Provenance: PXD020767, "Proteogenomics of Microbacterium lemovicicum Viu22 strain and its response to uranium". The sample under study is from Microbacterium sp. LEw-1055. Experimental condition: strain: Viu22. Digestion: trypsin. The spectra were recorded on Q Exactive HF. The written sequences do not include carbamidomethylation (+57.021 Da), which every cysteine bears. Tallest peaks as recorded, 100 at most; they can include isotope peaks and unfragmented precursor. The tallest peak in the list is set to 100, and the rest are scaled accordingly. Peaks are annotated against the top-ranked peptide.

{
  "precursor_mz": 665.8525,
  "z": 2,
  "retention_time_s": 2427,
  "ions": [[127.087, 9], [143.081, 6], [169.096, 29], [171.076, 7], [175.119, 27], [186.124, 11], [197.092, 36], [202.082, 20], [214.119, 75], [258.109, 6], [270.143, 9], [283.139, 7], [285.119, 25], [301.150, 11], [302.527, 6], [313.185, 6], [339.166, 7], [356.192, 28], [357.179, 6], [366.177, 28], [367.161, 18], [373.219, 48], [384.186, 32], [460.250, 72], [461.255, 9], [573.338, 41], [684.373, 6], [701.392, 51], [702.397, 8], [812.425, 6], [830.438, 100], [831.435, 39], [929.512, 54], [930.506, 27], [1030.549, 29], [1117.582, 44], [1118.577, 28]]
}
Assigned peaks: y1 +R (175.119); y3 +PT (373.219); y4 +S (460.250); y5 +L (573.338); y6 +Q (701.392); y7 +E (830.438); y8 +V (929.512); y9 +T (1030.549); y10 +S (1117.582); b2 +VN (214.119); b3 +S (301.150); y3-NH3 (356.192); y6-NH3 (684.373); y7-H2O (812.425); b2-NH3 (197.092); b3-H2O (283.139); b4-H2O (384.186); a2 (186.124); int(NS) (202.082); int(EQ) (258.109); int(VEQ-H2O) (339.166); int(VEQ) (357.179); y4 13C (461.255); y6 13C (702.397); y7 13C (831.435); y10 13C (1118.577)
Best hit: VNSTVEQLSPTR
ID confidence: very high, 99%
Calculated mass: 1329.6888 Da | Matched intensity: 82% | Bond coverage: 9 of 11 | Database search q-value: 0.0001 | Stretches of unproven order: V1-N2, P10-T11